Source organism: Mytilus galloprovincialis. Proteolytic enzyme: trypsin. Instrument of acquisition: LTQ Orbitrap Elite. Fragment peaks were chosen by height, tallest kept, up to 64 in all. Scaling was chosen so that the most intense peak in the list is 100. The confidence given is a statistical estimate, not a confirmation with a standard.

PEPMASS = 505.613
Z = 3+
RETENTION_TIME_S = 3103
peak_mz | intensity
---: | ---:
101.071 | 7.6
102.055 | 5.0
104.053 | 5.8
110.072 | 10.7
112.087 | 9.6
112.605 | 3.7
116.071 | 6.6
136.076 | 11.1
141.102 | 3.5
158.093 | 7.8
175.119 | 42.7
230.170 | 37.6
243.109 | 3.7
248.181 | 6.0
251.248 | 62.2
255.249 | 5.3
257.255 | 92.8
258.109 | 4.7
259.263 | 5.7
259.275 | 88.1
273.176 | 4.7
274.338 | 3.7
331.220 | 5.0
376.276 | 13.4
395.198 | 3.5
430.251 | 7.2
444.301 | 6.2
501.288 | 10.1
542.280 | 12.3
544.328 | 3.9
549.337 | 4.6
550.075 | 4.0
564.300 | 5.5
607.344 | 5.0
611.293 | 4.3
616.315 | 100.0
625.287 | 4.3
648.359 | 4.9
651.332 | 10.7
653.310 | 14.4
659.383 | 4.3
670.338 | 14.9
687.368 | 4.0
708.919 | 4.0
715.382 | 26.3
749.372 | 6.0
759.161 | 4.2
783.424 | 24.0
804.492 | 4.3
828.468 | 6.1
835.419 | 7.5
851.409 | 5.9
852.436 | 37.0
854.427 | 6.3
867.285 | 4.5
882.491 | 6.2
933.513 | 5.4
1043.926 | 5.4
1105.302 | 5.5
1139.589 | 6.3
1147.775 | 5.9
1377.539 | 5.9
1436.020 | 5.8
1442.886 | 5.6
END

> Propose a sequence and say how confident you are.
(+229.16)-EAADVLQNNRR
Confidence: 99%

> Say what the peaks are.
101.07	Imm-Q
102.06	Imm-E
112.09	Imm-R-NH3
158.09	y1-NH3
175.12	y1
230.17	intact tag
258.11	internal-AAD
331.22	y2
430.25	b2
501.29	b3
542.28	y4-NH3
616.32	b4
670.34	y5-NH3
687.37	y5
715.38	b5
783.42	y6-NH3
828.47	b6
882.49	y7-NH3
1139.59	y10-NH3

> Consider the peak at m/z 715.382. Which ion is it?
It is b5 at m/z 715.382: the first 5 residues (EAADV), charge 1+.

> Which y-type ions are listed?
y1, y2 and y5.

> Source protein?
E2 NEDD8-conjugating enzyme (MGAL_10B077453, A0A8B6CLG9), residues 148 to 158.